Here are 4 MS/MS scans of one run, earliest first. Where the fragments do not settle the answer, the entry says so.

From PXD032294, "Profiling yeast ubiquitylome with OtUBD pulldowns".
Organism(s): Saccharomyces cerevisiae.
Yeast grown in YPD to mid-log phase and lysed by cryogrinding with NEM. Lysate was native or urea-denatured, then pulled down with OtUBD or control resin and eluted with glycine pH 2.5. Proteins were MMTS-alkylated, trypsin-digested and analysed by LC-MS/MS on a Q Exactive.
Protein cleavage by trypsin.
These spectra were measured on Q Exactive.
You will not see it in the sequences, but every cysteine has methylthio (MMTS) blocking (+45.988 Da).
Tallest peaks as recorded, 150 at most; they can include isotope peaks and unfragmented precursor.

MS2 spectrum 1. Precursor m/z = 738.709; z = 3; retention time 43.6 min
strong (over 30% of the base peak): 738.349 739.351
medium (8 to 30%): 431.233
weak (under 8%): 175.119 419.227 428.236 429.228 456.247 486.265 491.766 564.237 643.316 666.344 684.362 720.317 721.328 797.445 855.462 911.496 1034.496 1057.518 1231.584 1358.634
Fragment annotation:
684.362	b6
1358.634	b13
797.445	b7
419.227	y7-H2O++
456.247	b8++
428.236	y7++
855.462	y7
486.265	b4
1057.518	y9
911.496	b8
1231.584	y11
491.766	b9++
Sequence: IRSEPTLNASSSDHKENSLK isolated at M+1 (confidence 0.90)

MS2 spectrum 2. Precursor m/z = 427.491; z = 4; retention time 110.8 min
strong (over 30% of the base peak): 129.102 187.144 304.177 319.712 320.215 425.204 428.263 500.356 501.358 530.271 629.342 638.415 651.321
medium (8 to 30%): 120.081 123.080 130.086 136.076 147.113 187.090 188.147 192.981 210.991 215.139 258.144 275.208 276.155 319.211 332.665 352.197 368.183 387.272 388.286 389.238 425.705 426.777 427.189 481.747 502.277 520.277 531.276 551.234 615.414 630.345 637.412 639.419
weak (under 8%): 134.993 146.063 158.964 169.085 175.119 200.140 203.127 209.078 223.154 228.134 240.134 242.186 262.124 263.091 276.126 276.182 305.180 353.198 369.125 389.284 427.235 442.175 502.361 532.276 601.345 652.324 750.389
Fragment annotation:
425.204	b7++
129.102	y1-H2O
651.321	b11-NH3++
147.113	y1
130.086	y1-NH3
551.234	b4
425.705	b7++ 13C
120.081	imm(F)
615.414	y5
275.208	y2
332.665	b5++
368.183	b6++
481.747	b8++
276.126	b4++
Sequence: HEFHIANLENILKK isolated at M+1 (confidence 0.99)

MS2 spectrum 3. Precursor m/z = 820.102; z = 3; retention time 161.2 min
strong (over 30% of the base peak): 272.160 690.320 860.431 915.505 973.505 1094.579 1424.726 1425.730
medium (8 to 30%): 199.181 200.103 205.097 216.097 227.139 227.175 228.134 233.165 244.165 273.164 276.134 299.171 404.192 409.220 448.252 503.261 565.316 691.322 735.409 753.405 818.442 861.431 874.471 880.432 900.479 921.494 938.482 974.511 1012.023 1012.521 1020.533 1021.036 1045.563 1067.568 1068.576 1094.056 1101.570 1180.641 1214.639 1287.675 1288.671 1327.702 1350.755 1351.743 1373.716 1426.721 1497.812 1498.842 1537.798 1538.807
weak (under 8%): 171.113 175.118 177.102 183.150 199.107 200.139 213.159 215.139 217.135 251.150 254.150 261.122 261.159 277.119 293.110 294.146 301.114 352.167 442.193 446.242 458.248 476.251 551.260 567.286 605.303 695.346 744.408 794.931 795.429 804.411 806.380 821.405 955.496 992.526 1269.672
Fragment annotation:
272.160	b3
690.320	y6
1424.726	y13
860.431	y8
1425.730	y13 13C
973.505	y9
1021.036	y19++ 13C
1537.798	y14
1538.807	y14 13C
1287.675	y12
1288.671	y12 13C
276.134	y2-H2O
216.097	int. SQ
1020.533	y19++
233.165	int. IF-CO
199.181	int. II-CO
273.164	b3 13C
1094.056	y20++
200.103	int. AQ
861.431	y8 13C
974.511	y9 13C
244.165	a3
1426.721	y13 13C2
1012.521	y19-NH3++ 13C
205.097	int. FG
874.471	y16-NH3++
228.134	int. QV
404.192	int. GFAQ
448.252	a5
227.175	int. II
299.171	int. AQV
409.220	int. GLHT
691.322	y6 13C
1012.023	y19-NH3++
921.494	b9
955.496	y9-H2O
605.303	b6-H2O
476.251	b5
1269.672	y12-H2O
458.248	b5-H2O
804.411	b8-H2O
446.242	int. FAQV
254.150	b3-H2O
294.146	y2
352.167	int. FGF
171.113	int. GI
177.102	int. FG-CO
261.159	int. IF
251.150	int. IH
277.119	y2-NH3
213.159	int. VI
200.139	int. QV-CO
Sequence: TGIFGFAQVIHSNIIGLHTASQF (confidence 0.90)

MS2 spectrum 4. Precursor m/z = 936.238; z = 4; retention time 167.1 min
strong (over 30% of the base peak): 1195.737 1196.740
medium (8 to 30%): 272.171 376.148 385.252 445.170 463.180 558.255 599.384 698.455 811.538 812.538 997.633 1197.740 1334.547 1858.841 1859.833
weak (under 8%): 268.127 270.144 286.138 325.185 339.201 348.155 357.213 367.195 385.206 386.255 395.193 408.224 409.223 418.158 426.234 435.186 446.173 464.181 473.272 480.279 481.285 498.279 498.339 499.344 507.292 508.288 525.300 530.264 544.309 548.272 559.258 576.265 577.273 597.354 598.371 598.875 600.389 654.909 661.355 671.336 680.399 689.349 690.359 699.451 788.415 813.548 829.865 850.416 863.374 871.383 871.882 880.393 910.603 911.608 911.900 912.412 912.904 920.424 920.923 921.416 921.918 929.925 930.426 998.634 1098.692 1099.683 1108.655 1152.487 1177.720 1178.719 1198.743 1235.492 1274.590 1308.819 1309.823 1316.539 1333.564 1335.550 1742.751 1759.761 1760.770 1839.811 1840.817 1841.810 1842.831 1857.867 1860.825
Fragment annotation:
1195.737	y11
1196.740	y11 13C
698.455	y6
811.538	y7
1858.841	b18
1197.740	y11 13C2
599.384	y5
272.171	y2
1859.833	b18 13C
812.538	y7 13C
385.252	y3
1334.547	b13
463.180	int. PDYS
376.148	int. PDY
997.633	y9
689.349	int. PDYSII
268.127	int. PTS-H2O
598.371	y11++
1308.819	y12
576.265	int. PDYSI
998.634	y9 13C
1098.692	y10
600.389	y5 13C
498.339	y4
598.875	y11++ 13C
325.185	int. PNI
910.603	y8
1841.810	b18-NH3
1335.550	b13 13C
1177.720	y11-H2O
1198.743	y11 13C3
1860.825	b18 13C2
525.300	int. PNITV
920.923	b18-H2O++
1840.817	b18-H2O
1309.823	y12 13C
286.138	int. PTS
690.359	int. PDYSII 13C
911.608	y8 13C
385.206	int. PTSV
871.383	b17-H2O++
1742.751	b17-NH3
1178.719	y11-H2O 13C
464.181	int. PDYS 13C
1316.539	b13-H2O
1760.770	b17 13C
929.925	b18++
386.255	y3 13C
1152.487	b22-NH3++
426.234	int. PNIT
930.426	b18++ 13C
1759.761	b17
880.393	b17++
829.865	b16++
871.882	b17-H2O++ 13C
813.548	y7 13C2
654.909	y12++
577.273	int. PDYSI 13C
499.344	y4 13C
Sequence: VDSNSDN(+0.98)NSSNKAPNITVPDYSIIPTSVLVTLLPR (confidence 0.20); VDSN(+0.98)SDNNSSNKAPNITVPDYSIIPTSVLVTLLPR (confidence 0.20); VDSNSDNN(+0.98)SSNKAPNITVPDYSIIPTSVLVTLLPR (confidence 0.20); VDSNSDNNSSN(+0.98)KAPNITVPDYSIIPTSVLVTLLPR (confidence 0.20)
The site of the modification is ambiguous.